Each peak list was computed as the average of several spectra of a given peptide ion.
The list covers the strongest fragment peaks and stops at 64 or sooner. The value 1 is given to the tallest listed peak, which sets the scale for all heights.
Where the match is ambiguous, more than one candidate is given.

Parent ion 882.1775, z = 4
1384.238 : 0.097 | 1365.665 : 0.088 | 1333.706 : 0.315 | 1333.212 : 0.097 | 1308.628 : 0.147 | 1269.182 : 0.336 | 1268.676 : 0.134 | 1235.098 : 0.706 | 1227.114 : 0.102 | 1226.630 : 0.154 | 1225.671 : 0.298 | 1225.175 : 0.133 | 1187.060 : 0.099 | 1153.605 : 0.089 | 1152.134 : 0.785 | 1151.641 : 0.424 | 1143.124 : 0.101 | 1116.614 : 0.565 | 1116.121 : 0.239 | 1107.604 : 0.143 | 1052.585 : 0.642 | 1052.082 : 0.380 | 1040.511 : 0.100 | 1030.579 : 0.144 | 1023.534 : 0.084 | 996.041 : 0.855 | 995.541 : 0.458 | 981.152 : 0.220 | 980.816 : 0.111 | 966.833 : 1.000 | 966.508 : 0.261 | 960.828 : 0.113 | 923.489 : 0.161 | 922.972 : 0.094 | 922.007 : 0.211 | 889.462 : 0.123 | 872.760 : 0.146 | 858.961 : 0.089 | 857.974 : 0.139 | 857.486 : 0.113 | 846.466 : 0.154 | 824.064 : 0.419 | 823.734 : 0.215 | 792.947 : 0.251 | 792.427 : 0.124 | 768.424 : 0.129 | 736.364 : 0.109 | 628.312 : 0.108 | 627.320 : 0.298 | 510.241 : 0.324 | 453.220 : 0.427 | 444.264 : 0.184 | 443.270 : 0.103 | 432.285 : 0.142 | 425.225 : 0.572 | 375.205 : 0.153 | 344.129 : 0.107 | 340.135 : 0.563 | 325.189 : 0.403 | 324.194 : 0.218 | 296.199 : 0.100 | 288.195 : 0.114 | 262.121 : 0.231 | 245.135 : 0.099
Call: Q[Gln->pyro-Glu]VIFN[Deamidated]PNLFPYENMEGKIDRPEEYADIATK, 0.35; alternatively Q[Gln->pyro-Glu]VIFNPN[Deamidated]LFPYENMEGKIDRPEEYADIATK, 0.25; alternatively anything else, 0.40
Same sequence; the site is what is uncertain.
Peak identities, taking the likeliest candidate: 432.29 y4; 1040.51 y18(2+); 1235.10 y21(2+); 823.73 y21(3+); 980.82 y25(3+); 324.19 b3; 1308.63 b22(2+); 872.76 b22(3+); 296.20 a3; 824.06 y21(3+) 13C; 981.15 y25(3+) 13C

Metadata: organism=Escherichia coli. Dissociation method: HCD.